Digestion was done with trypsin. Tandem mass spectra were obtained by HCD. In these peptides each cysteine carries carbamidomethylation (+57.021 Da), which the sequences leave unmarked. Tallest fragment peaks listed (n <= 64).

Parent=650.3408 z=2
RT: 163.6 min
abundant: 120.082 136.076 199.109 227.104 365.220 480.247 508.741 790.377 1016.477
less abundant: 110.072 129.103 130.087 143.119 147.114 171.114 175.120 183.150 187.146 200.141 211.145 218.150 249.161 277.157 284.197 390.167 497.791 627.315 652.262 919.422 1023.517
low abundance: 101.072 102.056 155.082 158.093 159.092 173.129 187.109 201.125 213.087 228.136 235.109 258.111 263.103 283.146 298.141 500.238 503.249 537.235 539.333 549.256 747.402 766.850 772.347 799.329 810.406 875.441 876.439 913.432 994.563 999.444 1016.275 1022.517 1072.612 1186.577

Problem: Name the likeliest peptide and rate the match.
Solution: LGIPEYFN[Deamidated]FAK
Posterior probability: 99%
Other candidates: n/a

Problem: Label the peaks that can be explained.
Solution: 102.056 (imm(E)), 120.082 (imm(F)), 129.103 (y(1)-H2O), 130.087 (y(1)-NH3), 136.076 (imm(Y)), 143.119 (a(2)), 147.114 (y(1)), 171.114 (b(2)), 183.150 (int(IP-CO)), 199.109 (int(PE-CO)), 200.141 (y(2)-H2O), 201.125 (y(2)-NH3), 211.145 (int(IP)), 218.150 (y(2)), 227.104 (int(PE)), 235.109 (int(FN[Deamidated]-CO)), 263.103 (int(FN[Deamidated])), 284.197 (b(3)), 365.220 (y(3)), 390.167 (int(PEY)), 480.247 (y(4)), 503.249 (int(IPEY)), 508.741 (y(8)^2), 537.235 (int(PEYF)), 627.315 (y(5)), 652.262 (int(PEYFN[Deamidated])), 790.377 (y(6)), 799.329 (int(PEYFN[Deamidated]F)), 919.422 (y(7)), 999.444 (y(8)-NH3), 1016.477 (y(8)), 1186.577 (y(10))